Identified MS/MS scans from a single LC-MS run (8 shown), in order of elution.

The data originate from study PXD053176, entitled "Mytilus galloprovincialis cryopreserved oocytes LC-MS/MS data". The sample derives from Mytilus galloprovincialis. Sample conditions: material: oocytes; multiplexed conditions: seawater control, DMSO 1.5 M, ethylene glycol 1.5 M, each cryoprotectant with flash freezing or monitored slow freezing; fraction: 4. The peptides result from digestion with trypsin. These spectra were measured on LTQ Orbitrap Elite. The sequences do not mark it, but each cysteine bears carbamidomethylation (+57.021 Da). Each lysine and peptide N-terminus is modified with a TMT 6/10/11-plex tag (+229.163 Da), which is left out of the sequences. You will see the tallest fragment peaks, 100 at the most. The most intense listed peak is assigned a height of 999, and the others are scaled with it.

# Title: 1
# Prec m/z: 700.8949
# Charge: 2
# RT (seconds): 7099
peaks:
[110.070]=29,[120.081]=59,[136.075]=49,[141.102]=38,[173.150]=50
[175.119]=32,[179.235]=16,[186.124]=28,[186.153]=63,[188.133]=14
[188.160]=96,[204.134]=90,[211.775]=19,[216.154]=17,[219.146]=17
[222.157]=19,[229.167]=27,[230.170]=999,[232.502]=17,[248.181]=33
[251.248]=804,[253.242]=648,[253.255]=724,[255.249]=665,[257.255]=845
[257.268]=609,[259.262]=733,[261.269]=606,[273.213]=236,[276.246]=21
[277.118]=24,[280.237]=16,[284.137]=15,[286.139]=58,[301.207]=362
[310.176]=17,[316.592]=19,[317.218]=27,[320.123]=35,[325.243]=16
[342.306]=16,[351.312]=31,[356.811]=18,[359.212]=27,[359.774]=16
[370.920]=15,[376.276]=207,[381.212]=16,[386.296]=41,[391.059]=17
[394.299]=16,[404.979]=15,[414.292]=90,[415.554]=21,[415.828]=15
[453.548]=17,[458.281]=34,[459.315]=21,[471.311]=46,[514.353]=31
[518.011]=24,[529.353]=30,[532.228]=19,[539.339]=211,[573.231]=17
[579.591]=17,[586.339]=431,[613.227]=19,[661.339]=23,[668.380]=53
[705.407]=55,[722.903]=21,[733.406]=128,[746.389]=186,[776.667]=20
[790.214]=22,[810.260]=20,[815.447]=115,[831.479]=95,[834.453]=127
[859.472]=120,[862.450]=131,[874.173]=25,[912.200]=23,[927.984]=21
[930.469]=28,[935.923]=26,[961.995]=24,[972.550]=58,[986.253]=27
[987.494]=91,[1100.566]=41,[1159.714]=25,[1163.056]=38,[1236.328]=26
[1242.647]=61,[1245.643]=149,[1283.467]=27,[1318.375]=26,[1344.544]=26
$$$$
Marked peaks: 120.081 = imm F | 136.075 = imm Y | 230.170 = intact tag | 273.213 = a1 | 286.139 = int(LGD) | 301.207 = b1 | 320.123 = int(GDF) | 376.276 = y1 | 386.296 = a2 | 414.292 = b2 | 471.311 = b3 | 539.339 = y2 | 586.339 = b4 | 668.380 = y3 | 705.407 = a5 | 733.406 = b5 | 815.447 = y4 | 834.453 = a6 | 862.450 = b6 | 930.469 = y5 | 987.494 = y6
Peptide matches:
  ALGDFEYK (prob. 99%)
Molecular formula: C60[13C]8H103N11[15N]2O18
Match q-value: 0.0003
Neutral mass: 1399.775 Da
Order not fixed by the main ion series: none

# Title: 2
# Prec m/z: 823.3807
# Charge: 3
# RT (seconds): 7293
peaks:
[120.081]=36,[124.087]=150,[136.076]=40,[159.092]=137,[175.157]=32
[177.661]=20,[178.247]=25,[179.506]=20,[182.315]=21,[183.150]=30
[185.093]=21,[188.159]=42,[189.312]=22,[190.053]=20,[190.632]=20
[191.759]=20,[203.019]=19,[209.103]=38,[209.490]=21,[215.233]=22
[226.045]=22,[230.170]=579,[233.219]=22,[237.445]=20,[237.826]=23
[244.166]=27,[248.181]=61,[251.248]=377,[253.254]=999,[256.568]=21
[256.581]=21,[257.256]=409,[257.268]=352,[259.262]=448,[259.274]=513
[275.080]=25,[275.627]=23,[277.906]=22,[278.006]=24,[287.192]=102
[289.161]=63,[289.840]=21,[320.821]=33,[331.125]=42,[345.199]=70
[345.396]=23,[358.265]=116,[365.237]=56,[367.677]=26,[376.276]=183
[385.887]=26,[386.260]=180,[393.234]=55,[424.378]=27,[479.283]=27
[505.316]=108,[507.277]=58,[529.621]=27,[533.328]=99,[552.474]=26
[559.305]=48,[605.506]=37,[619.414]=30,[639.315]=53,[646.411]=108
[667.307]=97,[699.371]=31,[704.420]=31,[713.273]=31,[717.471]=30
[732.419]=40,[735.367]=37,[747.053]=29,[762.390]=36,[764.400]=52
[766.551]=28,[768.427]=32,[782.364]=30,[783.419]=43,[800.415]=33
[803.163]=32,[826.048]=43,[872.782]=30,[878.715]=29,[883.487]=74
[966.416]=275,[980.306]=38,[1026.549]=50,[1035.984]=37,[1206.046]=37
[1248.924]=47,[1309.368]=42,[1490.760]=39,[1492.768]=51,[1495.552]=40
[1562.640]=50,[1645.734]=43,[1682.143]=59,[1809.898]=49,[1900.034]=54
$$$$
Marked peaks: 136.076 = imm Y | 159.092 = imm W | 230.170 = intact tag | 358.265 = y1-H2O | 365.237 = a1 | 376.276 = y1 | 393.234 = b1 | 479.283 = a2 | 507.277 = b2 | 639.315 = a3 | 667.307 = b3 | 699.371 = y3 | 800.415 = y4 | 966.416 = b6
Peptide matches:
  YNCPSDWVSTDNTCYK (prob. 90%)
Molecular formula: C101[13C]8H160N24[15N]2O35S2
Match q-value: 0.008
Neutral mass: 2467.120 Da
Order not fixed by the main ion series: P4-D6, W7-N12, C14-Y15

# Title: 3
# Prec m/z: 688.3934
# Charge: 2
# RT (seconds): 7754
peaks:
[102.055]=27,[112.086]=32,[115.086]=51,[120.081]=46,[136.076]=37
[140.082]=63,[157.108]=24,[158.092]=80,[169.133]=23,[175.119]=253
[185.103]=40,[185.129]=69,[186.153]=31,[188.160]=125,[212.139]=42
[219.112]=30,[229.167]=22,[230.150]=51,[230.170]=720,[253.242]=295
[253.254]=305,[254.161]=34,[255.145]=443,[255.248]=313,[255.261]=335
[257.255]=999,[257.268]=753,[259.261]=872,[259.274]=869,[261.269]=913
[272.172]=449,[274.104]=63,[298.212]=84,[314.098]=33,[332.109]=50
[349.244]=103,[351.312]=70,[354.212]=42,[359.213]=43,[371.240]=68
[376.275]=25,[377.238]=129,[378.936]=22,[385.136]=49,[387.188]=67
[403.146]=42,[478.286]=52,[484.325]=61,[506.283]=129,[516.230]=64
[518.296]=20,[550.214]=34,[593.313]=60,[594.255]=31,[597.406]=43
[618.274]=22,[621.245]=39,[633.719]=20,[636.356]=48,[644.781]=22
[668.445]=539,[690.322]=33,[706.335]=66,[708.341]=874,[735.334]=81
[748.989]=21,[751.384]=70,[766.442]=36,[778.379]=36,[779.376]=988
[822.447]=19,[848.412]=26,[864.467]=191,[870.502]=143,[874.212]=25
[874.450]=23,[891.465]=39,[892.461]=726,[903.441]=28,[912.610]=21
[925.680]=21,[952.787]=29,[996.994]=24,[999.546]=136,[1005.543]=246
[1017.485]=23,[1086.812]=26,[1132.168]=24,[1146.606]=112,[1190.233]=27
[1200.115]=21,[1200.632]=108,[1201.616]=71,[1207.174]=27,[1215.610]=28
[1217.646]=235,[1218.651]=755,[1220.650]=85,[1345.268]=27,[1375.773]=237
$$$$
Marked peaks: 102.055 = imm E | 112.086 = imm R-NH3 | 120.081 = imm F | 157.108 = y1-H2O | 158.092 = y1-NH3 | 175.119 = y1 | 230.170 = intact tag | 254.161 = y2-H2O | 255.145 = y2-NH3 | 272.172 = y2 | 274.104 = int(SDA) | 298.212 = int(ALL) | 314.098 = int(ESD-H2O) | 332.109 = int(ESD) | 349.244 = a1 | 354.212 = y3-NH3 | 371.240 = y3 | 377.238 = b1 | 387.188 = int(SDAL) | 403.146 = int(ESDA) | 478.286 = a2 | 484.325 = y4 | 506.283 = b2 | 593.313 = b3 | 597.406 = y5 | 668.445 = y6 | 708.341 = b4 | 751.384 = a5 | 766.442 = y7-NH3 | 779.376 = b5 | 864.467 = a6 | 870.502 = y8 | 874.450 = b6-H2O | 892.461 = b6 | 999.546 = y9 | 1005.543 = b7 | 1375.773 = prec
Peptide matches:
  FESDALLVPR (prob. 99%)
Molecular formula: C60[13C]4H103N14[15N]O18
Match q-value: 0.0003
Neutral mass: 1374.772 Da
Order not fixed by the main ion series: none

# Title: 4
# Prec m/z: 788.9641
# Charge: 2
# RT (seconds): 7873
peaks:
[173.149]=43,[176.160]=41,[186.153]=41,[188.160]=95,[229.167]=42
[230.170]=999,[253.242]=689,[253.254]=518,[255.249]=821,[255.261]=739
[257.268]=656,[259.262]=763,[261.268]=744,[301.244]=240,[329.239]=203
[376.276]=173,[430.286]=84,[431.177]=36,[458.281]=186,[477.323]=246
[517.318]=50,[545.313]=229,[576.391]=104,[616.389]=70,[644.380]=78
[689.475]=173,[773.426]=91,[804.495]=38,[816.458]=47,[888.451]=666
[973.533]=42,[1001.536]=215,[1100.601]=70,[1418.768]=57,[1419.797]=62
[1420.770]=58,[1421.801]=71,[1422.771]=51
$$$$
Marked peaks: 230.170 = intact tag | 301.244 = a1 | 329.239 = b1 | 376.276 = y1 | 430.286 = a2 | 431.177 = int(SVED) | 458.281 = b2 | 477.323 = y2 | 517.318 = a3 | 545.313 = b3 | 576.391 = y3 | 616.389 = a4 | 644.380 = b4 | 689.475 = y4 | 773.426 = b5 | 804.495 = y5 | 888.451 = b6 | 973.533 = a7 | 1001.536 = b7 | 1100.601 = b8
Peptide matches:
  VESVEDLVTK (prob. 99%)
Molecular formula: C64[13C]8H123N13[15N]2O23
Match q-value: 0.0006
Neutral mass: 1575.914 Da
Order not fixed by the main ion series: none

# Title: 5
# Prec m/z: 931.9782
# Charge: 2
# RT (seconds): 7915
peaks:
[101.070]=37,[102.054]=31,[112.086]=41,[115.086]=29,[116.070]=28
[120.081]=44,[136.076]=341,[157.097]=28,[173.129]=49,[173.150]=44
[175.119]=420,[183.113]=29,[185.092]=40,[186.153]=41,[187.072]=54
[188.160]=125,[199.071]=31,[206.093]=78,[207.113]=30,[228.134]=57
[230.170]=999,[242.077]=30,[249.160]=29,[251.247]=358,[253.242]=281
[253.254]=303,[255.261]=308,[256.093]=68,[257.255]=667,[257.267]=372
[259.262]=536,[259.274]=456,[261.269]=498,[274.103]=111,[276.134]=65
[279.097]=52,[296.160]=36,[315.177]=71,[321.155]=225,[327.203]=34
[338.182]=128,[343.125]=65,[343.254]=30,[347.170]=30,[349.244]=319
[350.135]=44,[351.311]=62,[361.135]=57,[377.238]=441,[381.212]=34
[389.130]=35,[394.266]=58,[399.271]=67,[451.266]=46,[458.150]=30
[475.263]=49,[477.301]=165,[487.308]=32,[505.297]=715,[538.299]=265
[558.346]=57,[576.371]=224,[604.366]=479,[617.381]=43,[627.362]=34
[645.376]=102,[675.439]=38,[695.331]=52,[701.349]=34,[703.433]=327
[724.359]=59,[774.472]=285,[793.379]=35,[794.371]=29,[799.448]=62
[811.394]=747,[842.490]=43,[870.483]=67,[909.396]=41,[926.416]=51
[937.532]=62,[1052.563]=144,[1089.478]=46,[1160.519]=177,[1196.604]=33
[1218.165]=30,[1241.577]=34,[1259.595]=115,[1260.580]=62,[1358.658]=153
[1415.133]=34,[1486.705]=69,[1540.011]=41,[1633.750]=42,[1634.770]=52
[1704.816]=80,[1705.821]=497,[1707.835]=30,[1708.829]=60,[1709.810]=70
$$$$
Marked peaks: 101.070 = imm Q | 102.054 = imm E | 112.086 = imm R-NH3 | 120.081 = imm F | 136.076 = imm Y | 175.119 = y1 | 187.072 = int(GE) | 228.134 = int(QV) | 230.170 = intact tag | 256.093 = int(SGE-H2O) | 274.103 = int(SGE) | 279.097 = int(YD) | 321.155 = y2-NH3 | 327.203 = int(QVV) | 338.182 = y2 | 349.244 = a1 | 350.135 = int(AYD) | 361.135 = int(SGES) | 377.238 = b1 | 389.130 = int(DSGE) | 451.266 = y3 | 477.301 = a2 | 505.297 = b2 | 538.299 = y4 | 576.371 = a3 | 604.366 = b3 | 675.439 = a4 | 703.433 = b4 | 724.359 = y6 | 774.472 = b5 | 793.379 = y7-H2O | 794.371 = y7-NH3 | 811.394 = y7 | 909.396 = y8-NH3 | 926.416 = y8 | 937.532 = b6 | 1052.563 = b7 | 1089.478 = y9 | 1160.519 = y10 | 1196.604 = b9 | 1241.577 = y11-H2O | 1259.595 = y11 | 1358.658 = y12 | 1486.705 = y13
Peptide matches:
  FQVVAYDSGESIYR (prob. 99%)
Molecular formula: C82[13C]4H128N19[15N]O26
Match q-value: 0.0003
Neutral mass: 1861.942 Da
Order not fixed by the main ion series: none

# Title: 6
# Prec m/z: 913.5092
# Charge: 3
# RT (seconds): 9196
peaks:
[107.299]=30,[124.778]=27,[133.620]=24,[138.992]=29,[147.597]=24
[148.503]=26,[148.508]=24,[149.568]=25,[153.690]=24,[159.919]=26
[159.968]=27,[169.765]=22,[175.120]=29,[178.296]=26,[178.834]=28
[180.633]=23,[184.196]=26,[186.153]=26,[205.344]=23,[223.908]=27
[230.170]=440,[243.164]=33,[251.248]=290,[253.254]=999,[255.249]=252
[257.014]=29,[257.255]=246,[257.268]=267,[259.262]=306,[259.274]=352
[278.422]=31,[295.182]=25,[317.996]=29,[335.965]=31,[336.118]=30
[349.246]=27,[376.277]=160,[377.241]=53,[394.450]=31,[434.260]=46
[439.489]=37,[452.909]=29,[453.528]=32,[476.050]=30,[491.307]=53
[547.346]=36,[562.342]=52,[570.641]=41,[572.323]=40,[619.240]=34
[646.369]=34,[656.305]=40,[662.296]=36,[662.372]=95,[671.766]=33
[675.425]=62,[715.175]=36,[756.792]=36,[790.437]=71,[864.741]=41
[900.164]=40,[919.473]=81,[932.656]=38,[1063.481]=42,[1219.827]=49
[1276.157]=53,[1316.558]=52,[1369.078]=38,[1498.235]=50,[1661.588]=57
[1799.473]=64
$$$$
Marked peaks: 230.170 = intact tag | 349.246 = a1 | 376.277 = y1 | 377.241 = b1 | 434.260 = b2 | 491.307 = y2 | 547.346 = b3 | 562.342 = y3 | 662.372 = b4 | 675.425 = y4 | 790.437 = b5 | 919.473 = b6
Peptide matches:
  FGLDQETIEISEKDLADK (prob. 90%)
Molecular formula: C113[13C]12H203N24[15N]3O40
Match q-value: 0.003
Neutral mass: 2737.506 Da
Order not fixed by the main ion series: T7-D14

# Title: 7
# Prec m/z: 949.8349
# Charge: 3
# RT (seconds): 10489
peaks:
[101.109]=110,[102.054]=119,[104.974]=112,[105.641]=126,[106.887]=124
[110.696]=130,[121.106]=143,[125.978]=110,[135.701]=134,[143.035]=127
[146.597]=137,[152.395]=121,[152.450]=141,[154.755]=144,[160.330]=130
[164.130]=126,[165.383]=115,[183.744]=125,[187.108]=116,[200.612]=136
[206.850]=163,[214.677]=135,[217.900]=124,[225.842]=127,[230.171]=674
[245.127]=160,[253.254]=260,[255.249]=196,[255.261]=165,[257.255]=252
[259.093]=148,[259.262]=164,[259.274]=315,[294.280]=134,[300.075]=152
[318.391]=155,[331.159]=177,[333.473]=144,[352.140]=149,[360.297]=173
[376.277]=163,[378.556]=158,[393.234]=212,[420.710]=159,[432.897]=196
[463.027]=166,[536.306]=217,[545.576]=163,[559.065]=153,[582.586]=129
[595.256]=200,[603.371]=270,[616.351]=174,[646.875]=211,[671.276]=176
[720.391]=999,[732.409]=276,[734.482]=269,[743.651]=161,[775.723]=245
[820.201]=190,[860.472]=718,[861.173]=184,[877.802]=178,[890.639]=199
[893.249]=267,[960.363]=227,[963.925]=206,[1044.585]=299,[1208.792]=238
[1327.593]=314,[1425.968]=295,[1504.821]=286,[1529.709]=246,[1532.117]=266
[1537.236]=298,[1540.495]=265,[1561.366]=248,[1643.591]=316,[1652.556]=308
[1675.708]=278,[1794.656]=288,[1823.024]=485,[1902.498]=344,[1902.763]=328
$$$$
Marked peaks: 102.054 = imm E | 230.171 = intact tag | 376.277 = y1 | 393.234 = b1 | 536.306 = y2 | 603.371 = b3 | 720.391 = y4 | 732.409 = b4 | 860.472 = b5 | 1044.585 = b7
Peptide matches:
  YPLEQLAVSAEELPSGVDPSCK (prob. 90%)
Molecular formula: C120[13C]8H205N27[15N]2O41S
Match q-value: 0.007
Neutral mass: 2846.483 Da
Order not fixed by the main ion series: P2-L3, L6-A7, V8-D18, P19-S20

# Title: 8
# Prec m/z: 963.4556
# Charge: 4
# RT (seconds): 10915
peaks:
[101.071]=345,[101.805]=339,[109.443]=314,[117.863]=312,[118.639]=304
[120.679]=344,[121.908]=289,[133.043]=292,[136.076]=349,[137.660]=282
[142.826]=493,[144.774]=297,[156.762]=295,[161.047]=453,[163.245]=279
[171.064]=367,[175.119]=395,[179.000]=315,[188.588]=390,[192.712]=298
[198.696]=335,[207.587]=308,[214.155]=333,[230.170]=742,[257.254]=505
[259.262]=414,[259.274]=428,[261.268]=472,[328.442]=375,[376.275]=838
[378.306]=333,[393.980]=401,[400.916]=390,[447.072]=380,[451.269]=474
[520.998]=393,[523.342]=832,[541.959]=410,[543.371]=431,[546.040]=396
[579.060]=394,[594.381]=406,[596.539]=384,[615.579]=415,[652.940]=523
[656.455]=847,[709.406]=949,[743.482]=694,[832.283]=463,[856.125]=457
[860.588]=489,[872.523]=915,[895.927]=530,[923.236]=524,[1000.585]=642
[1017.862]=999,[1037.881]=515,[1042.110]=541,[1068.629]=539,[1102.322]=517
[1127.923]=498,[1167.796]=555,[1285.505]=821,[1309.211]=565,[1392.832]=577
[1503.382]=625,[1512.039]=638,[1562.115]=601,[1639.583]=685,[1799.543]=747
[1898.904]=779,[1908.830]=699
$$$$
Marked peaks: 101.071 = imm Q | 133.043 = imm C(cam) | 136.076 = imm Y | 230.170 = intact tag | 376.275 = y1 | 523.342 = y2 | 543.371 = b3 | 594.381 = y3 | 656.455 = b4 | 709.406 = y4 | 743.482 = b5 | 872.523 = b6 | 1000.585 = b7
Peptide matches:
  LLSLSEQQLVDCSGDYGNEGCNGGLMDDAFK (prob. 90%)
Molecular formula: C156[13C]8H258N40[15N]2O58S3
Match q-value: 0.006
Neutral mass: 3849.793 Da
Order not fixed by the main ion series: L1-S3, Q8-D27